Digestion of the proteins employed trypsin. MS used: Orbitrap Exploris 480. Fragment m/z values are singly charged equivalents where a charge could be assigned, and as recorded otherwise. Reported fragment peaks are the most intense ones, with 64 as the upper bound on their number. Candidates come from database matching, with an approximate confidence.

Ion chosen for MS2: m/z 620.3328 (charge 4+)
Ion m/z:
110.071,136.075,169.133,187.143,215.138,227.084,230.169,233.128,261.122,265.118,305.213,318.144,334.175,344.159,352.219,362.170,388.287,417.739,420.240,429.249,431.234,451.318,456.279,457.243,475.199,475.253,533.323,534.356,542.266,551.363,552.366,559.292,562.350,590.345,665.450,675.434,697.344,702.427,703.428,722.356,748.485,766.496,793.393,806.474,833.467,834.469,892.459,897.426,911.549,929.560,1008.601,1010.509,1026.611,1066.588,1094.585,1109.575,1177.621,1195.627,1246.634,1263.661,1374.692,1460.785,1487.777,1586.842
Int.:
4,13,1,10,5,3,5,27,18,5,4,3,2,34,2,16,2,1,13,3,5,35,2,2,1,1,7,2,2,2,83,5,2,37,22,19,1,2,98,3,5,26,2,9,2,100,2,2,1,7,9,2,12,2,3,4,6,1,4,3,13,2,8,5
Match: [TMTpro]-DYNEALVHQIVVAYQANAR
Match confidence: 0.99
Competing matches: nothing close
Error: +1.3 ppm
Share of listed intensity explained: 13%
Backbone bonds with an ion: 13 of 18
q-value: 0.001
Precursor neutral mass: 2477.302 Da
Labelled peaks: 431.234 = y4, 559.292 = y5, 722.356 = y6, 793.393 = y7, 892.459 = y8, 457.243 = y12^3, 420.240 = b1, 697.344 = b3, 897.426 = b5, 1010.509 = b6, 1109.575 = b7, 1246.634 = b8, 1374.692 = b9, 1487.777 = b10, 1586.842 = b11, 542.266 = y5-17, 334.175 = int(VAY), 110.071 = immonium H, 136.075 = immonium Y, 305.213 = intact tag